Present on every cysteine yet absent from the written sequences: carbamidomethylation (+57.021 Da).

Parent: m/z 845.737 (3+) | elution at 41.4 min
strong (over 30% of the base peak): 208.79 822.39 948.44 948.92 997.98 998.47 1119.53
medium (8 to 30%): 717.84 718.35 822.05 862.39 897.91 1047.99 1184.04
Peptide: APEGSVVTASSDGAEVAGFEDVERR - 90%
Chemical formula: C105H167N31O42
Matched intensity: 68%
Bond coverage: 8 of 24
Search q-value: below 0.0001
Source protein: GMP synthase [glutamine-hydrolyzing] (guaA, A0A9R0NRH7)
Location: 141-165
Organism: Amycolatopsis mediterranei
Measured neutral mass: 2534.189 Da
Interpreted peaks:
mz,ion
717.84,y13++
718.35,y13++ isotope
822.05,y24+++
822.39,y24+++ isotope
862.39,y16++
897.91,y17++
948.44,y18++
997.98,y19++
1119.53,y22++
1184.04,y23++

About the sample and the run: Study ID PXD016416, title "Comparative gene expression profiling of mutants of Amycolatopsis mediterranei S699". organism=Amycolatopsis mediterranei S699. Digest: trypsin. Instrument used: Q Exactive.